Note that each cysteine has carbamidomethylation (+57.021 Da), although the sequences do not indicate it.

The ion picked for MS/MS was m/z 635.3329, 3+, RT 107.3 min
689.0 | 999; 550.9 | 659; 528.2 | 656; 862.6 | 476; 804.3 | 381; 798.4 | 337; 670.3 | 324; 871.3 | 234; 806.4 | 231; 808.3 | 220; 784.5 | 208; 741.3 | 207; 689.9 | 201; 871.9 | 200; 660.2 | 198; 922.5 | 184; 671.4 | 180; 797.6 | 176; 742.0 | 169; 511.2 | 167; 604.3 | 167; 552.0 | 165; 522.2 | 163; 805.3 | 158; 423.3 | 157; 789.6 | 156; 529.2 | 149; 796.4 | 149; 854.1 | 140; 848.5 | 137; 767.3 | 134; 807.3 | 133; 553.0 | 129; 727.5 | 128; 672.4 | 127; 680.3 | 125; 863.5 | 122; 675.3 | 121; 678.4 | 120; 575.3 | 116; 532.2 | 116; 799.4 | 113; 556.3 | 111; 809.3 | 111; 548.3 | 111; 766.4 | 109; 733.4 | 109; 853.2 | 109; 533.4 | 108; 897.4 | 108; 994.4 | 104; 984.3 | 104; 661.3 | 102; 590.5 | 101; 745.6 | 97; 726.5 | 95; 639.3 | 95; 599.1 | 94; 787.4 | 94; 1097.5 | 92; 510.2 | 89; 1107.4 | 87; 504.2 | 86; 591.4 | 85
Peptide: R[Label:13C(6)]YSDFEWLR[Label:13C(6)]SELER[Label:13C(6)]
Assignment confidence: secure, 99%
Mods: a heavy SILAC label on R1, a heavy SILAC label on R9 and a heavy SILAC label on R14
Formula: C66[13C]18H124N24O26
Calculated monoisotopic mass: 1902.9722 Da
Precursor error: +2.4 ppm
Intensity explained: 39%
Cleavages seen: 7 of 13
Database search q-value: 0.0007
Protein's organism: Homo sapiens
Precursor neutral mass: 1902.977 Da
Marked peaks: [(423.3, "y3"), (510.2, "b4-H2O"), (511.2, "b4-NH3"), (528.2, "b4"), (529.2, "b4 isotope"), (550.9, "y8++"), (639.3, "y5"), (675.3, "b5"), (689.0, "y10++"), (741.3, "b11++"), (804.3, "b6"), (805.3, "b6 isotope"), (862.6, "b13++"), (871.3, "y13++")]

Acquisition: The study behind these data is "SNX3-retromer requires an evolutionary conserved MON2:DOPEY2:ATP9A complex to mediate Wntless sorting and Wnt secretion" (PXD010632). The analysed material came from Homo sapiens. The enzyme used for digestion was trypsin. Measured on LTQ Orbitrap Velos (CID). Fragment masses are of low resolution, good to about 0.5 m/z.